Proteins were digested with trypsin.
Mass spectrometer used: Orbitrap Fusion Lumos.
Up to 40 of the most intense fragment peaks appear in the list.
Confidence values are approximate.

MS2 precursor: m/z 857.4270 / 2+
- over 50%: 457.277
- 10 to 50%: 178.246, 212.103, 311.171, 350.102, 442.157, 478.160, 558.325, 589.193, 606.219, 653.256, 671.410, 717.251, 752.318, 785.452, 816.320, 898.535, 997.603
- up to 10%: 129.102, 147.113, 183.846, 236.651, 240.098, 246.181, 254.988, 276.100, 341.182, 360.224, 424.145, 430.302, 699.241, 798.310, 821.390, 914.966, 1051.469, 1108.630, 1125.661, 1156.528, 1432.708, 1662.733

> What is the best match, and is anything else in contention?
(pyro)-QQSDM(ox)QVINLTPNVK
Estimated confidence: 99%
Close rivals: n/a

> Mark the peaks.
457.28 -> y4, 898.54 -> y8, 558.33 -> y5, 442.16 -> b4, 785.45 -> y7, 816.32 -> b7, 589.19 -> b5, 212.10 -> a2, 717.25 -> b6, 311.17 -> int(PNV), 653.26 -> b6-CH4SO, 997.60 -> y9, 350.10 -> int(SDM(ox)), 752.32 -> b7-CH4SO, 478.16 -> int(QSDM(ox)), 671.41 -> y6, 276.10 -> int(M(ox)Q), 1125.66 -> y10, 240.10 -> b2, 360.22 -> y3, 798.31 -> b7-H2O, 246.18 -> y2, 1108.63 -> y10-NH3, 699.24 -> b6-H2O, 424.15 -> b4-H2O, 1156.53 -> b10, 147.11 -> y1, 129.10 -> y1-H2O

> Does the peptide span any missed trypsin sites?
No, none.